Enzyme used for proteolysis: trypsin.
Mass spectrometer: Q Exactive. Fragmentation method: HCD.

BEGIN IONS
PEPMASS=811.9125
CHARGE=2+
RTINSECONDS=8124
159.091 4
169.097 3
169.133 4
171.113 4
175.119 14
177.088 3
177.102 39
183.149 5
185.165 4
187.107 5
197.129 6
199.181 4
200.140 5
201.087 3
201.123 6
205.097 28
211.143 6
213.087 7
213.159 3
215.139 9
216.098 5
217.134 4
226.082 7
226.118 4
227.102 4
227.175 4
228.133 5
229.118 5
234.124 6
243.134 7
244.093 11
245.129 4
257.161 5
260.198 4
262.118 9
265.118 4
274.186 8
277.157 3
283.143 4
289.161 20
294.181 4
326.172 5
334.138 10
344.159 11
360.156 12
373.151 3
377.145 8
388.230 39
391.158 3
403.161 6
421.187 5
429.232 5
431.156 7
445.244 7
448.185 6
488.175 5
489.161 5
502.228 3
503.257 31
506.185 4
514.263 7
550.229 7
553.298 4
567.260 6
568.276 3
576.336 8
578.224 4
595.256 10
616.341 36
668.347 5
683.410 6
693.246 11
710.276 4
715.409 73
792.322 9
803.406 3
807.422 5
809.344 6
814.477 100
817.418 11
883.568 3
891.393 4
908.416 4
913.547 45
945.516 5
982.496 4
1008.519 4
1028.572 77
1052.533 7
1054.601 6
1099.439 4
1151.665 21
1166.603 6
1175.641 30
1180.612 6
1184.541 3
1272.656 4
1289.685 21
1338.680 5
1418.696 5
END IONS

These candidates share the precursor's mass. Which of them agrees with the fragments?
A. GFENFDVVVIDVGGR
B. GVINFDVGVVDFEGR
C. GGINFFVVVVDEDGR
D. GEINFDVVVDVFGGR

Answer A: GFENFDVVVIDVGGR.

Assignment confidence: firm, 99%
Peak annotations: 175.119 = y1, 177.102 = a2, 185.165 = int(VI-CO), 201.123 = int(ID-CO), 205.097 = b2, 213.159 = int(VI), 216.098 = int(EN-CO), 226.082 = int(EN-H2O), 229.118 = int(ID), 234.124 = int(NF-CO), 244.093 = int(EN), 262.118 = int(NF), 289.161 = y3, 334.138 = b3, 373.151 = int(FEN-H2O), 377.145 = int(NFD), 388.230 = y4, 391.158 = int(FEN), 431.156 = b4-NH3, 448.185 = b4, 503.257 = y5, 506.185 = int(ENFD), 578.224 = b5-NH3, 595.256 = b5, 616.341 = y6, 693.246 = b6-NH3, 710.276 = b6, 715.409 = y7, 792.322 = b7-NH3, 803.406 = precursor-NH3^2+, 809.344 = b7, 814.477 = y8, 891.393 = b8-NH3, 908.416 = b8, 913.547 = y9, 1028.572 = y10, 1175.641 = y11, 1272.656 = y12-NH3, 1289.685 = y12